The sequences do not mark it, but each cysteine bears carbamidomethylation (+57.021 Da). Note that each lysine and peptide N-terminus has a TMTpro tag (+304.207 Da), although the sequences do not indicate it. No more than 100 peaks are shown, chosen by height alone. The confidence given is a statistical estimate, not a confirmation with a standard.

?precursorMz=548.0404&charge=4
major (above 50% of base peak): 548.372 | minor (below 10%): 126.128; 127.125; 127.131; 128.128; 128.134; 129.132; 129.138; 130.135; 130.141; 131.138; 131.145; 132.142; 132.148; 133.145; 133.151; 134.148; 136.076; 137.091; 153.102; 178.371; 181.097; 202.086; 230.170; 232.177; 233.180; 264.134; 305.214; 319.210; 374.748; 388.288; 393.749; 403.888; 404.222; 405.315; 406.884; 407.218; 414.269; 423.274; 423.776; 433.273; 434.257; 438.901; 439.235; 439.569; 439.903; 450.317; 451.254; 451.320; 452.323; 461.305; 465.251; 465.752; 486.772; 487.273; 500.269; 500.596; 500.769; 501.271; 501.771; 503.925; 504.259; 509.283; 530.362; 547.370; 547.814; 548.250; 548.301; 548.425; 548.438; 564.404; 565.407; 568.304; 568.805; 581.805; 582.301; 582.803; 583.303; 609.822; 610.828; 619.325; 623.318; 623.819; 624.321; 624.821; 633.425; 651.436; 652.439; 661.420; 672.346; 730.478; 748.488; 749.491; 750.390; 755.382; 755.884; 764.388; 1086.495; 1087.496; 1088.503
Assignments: {"451.32": "y1+ +K", "564.40": "y2+ +L", "651.44": "y3+ +S", "748.49": "y4+ +P", "374.75": "y4++", "423.27": "y5++ +P", "465.25": "b5++", "500.77": "b6++ +A", "582.30": "b7++ +Y", "633.43": "y3-H2O+", "730.48": "y4-H2O+", "414.27": "y5-H2O++", "623.82": "b8-H3PO4++", "672.35": "b9-H3PO4++", "764.39": "b11-H3PO4++", "136.08": "Imm-Y", "305.21": "tag ion", "126.13": "tag reporter", "127.13": "tag reporter", "127.13": "tag reporter", "128.13": "tag reporter", "128.13": "tag reporter", "129.13": "tag reporter", "129.14": "tag reporter", "130.14": "tag reporter", "130.14": "tag reporter", "131.14": "tag reporter", "131.15": "tag reporter", "132.14": "tag reporter", "132.15": "tag reporter", "133.15": "tag reporter", "133.15": "tag reporter", "134.15": "tag reporter", "423.78": "y5++ iso1", "452.32": "y1+ iso1", "465.75": "b5++ iso1", "501.27": "b6++ iso1", "501.77": "b6++ iso2", "565.41": "y2+ iso1", "582.80": "b7++ iso1", "583.30": "b7++ iso2", "624.32": "b8-H3PO4++ iso1", "624.82": "b8-H3PO4++ iso2", "652.44": "y3+ iso1", "749.49": "y4+ iso1"}
Proposed peptide: RPNPCAYT(+79.97)PPSLK
Confidence: secure
Share of listed intensity explained: 34%; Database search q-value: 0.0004; From protein: Protein phosphatase 1 regulatory subunit 1B (Ppp1r1b, Q60829); Protein positions: 68-80; Order not shown by the fragments: R1-C5

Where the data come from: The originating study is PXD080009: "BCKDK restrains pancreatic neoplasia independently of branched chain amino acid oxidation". The sample comes from Mus musculus. The sample: material: pancreas tissue; extract: phosphopeptide enrichment (Fe-NTA). Protease: trypsin. Spectra were acquired by HCD fragmentation; the instrument was Orbitrap Fusion Lumos.